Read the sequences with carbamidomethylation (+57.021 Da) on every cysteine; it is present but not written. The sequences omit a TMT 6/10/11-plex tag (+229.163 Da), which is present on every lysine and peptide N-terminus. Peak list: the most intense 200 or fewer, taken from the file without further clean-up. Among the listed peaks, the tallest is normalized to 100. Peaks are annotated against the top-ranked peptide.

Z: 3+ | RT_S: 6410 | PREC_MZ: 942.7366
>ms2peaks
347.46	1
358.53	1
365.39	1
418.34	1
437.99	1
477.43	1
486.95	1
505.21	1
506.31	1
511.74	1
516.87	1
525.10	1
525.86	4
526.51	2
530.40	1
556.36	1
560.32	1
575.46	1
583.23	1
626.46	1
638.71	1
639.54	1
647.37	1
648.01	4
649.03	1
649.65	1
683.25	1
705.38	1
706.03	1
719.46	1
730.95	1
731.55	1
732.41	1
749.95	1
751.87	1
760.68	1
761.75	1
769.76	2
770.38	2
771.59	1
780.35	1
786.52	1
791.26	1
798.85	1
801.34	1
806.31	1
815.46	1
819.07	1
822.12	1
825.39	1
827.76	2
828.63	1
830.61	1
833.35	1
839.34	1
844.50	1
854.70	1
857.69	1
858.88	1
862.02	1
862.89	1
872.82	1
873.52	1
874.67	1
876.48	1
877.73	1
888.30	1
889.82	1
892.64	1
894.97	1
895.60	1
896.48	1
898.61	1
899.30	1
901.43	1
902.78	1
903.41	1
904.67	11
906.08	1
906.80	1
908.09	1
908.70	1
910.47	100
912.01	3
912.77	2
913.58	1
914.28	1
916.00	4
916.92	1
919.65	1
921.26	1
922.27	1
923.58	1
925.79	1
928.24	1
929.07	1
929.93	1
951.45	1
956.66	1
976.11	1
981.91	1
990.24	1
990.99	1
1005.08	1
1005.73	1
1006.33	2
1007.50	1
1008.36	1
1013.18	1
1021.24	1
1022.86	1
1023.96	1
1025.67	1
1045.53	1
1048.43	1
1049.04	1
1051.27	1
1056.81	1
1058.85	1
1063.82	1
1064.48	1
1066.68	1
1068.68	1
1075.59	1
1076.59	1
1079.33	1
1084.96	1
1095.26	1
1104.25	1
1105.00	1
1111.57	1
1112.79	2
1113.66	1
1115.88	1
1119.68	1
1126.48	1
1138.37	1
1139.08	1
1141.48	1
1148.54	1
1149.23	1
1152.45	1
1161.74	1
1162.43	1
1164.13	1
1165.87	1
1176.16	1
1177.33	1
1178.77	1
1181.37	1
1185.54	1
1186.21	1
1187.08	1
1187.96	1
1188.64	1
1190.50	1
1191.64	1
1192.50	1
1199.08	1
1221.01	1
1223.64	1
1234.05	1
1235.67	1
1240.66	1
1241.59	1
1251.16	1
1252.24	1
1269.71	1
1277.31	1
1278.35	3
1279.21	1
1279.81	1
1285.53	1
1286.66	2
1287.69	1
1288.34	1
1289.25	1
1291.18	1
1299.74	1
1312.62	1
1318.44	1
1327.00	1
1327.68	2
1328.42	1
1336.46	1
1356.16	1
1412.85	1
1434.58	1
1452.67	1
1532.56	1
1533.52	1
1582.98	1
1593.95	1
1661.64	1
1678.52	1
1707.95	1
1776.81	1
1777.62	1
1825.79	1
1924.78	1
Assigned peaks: 525.86 y6^2; 648.01 y8^2; 910.47 parent-H3PO4^3
Hits:
- QFPECDS(+79.97)DEDEDFKQQDR [99%]
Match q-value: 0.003
Observed mass: 2825.188 Da
Order taken from the database: Q1-D10, E11-D12, F13-R18

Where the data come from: Sample organism: Mus musculus. Cleaved with trypsin. Measured on Orbitrap Fusion (CID). Low-resolution MS/MS; allow 0.5 m/z on fragment masses.